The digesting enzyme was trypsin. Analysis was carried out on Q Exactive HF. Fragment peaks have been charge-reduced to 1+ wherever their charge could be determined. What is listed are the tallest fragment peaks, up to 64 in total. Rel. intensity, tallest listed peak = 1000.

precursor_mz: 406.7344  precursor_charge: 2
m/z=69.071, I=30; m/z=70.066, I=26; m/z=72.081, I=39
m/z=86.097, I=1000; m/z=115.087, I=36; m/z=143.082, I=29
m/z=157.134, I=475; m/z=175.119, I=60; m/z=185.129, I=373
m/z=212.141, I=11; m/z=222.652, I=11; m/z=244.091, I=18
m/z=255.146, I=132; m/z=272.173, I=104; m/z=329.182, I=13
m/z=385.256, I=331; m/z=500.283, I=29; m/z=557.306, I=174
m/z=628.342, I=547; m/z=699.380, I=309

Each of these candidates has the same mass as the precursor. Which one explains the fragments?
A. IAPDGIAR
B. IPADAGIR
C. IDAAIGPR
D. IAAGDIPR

D, i.e. IAAGDIPR. Match counts for b and y ions: 4 for A, 2 for B, 3 for C and 8 for D.

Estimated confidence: 0.99
Fragment matches:
- immonium P, 70.066
- immonium L/I, 86.097
- internal AA-28, 115.087
- internal AA, 143.082
- a2, 157.134
- y1, 175.119
- b2, 185.129
- internal AGD, 244.091
- y2-17, 255.146
- y2, 272.173
- y3, 385.256
- y4, 500.283
- y5, 557.306
- y6, 628.342
- y7, 699.380